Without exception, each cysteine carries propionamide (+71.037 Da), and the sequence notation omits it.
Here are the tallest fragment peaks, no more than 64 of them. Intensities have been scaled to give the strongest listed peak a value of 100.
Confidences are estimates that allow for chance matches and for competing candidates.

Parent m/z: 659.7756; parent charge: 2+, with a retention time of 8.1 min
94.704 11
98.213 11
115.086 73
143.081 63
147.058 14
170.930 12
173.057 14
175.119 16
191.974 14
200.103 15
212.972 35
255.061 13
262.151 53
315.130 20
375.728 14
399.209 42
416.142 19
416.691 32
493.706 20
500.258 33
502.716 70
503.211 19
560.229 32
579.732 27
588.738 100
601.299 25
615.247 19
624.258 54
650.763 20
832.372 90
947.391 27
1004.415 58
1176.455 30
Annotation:
175.12: y1
262.15: y2
399.21: y3
500.26: y4
601.30: y5
832.37: y7
416.69: y7++
947.39: y8
1004.42: y9
502.72: y9++
560.23: y10++
1176.46: y11
588.74: y11++
624.26: y12++
143.08: b2
200.10: b3
315.13: b4
493.71: y9-H2O++
579.73: y11-H2O++
615.25: y12-H2O++
115.09: a2
650.76: prec-H2O++
173.06: internal GD
Potential peptides:
* AAGDGDCGTTHSR | 0.99
Calculated monoisotopic mass: 1317.5368 Da | Explained intensity: 85% | Organism: Bos taurus | Order taken from the database: C7-G8

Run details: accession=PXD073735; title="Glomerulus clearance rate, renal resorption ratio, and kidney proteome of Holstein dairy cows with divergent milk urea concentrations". Sample from Bos taurus. The sample: strain: German Holstein; material: kidney cortex and medulla; medium: total mixed ration, 15% crude protein. Proteolysis was carried out with trypsin. Measured on Q Exactive HF.